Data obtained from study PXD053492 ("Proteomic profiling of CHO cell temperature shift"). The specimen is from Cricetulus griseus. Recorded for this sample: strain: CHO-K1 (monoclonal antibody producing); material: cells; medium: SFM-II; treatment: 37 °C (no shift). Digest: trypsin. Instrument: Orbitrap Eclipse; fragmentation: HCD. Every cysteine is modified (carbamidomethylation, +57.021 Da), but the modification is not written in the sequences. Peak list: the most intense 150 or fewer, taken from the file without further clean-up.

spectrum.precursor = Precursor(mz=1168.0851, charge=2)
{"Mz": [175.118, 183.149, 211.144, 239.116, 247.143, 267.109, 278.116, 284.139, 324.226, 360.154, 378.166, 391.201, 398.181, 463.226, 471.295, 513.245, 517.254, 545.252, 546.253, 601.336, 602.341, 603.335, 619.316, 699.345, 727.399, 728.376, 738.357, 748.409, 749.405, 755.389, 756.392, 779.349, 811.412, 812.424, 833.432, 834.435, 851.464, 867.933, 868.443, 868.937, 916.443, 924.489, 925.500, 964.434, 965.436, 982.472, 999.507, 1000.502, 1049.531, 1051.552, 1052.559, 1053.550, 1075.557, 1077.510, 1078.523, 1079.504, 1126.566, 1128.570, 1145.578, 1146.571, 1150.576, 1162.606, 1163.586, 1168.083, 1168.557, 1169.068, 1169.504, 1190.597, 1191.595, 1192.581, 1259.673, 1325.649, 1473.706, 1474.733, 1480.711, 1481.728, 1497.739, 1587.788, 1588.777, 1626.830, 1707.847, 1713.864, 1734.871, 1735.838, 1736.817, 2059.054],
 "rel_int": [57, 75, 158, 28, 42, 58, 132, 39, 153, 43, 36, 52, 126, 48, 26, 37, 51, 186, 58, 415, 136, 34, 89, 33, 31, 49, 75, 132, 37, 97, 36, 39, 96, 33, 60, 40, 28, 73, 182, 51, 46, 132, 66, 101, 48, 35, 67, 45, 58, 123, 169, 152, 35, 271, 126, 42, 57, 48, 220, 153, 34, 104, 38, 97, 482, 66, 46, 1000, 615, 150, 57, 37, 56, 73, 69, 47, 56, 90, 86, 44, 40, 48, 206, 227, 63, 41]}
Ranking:
#1 HEPVGVCGQIIPWNFPLLMQ: 0.99
Modifications: only the fixed ones | Calculated mass: 2334.1653 Da | Error: -4.1 ppm | Intensity explained: 60% | Bonds covered: 13 of 19 | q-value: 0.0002 | Residues the ladder does not order: H1-E2, P3-V4, G5-V6, G8-Q9, P12-W13, M19-Q20
Labelled peaks: 278.116 = y2, 391.201 = y3, 601.336 = y5, 748.409 = y6, 1145.578 = y9, 267.109 = b2, 463.226 = b4, 619.316 = b6, 779.349 = b7, 964.434 = b9, 1077.510 = b10, 1190.597 = b11, 1473.706 = b13, 1587.788 = b14, 1734.871 = b15, 867.933 = b15++, 916.443 = b16++, 1128.570 = y9-NH3, 728.376 = b13-H2O++, 239.116 = a2, 1162.606 = a11, 1168.083 = parent++, 183.149 = int IP-CO, 211.144 = int IP, 284.139 = int PW, 324.226 = int IIP, 398.181 = int PWN, 471.295 = int FPLL, 513.245 = int PVGVC, 545.252 = int PWNF, 755.389 = int PWNFPL, 546.253 = int PWNF 13C, 602.341 = y5 13C, 756.392 = int PWNFPL 13C, 965.436 = b9 13C, 1078.523 = b10 13C, 1146.571 = y9 13C, 1191.595 = b11 13C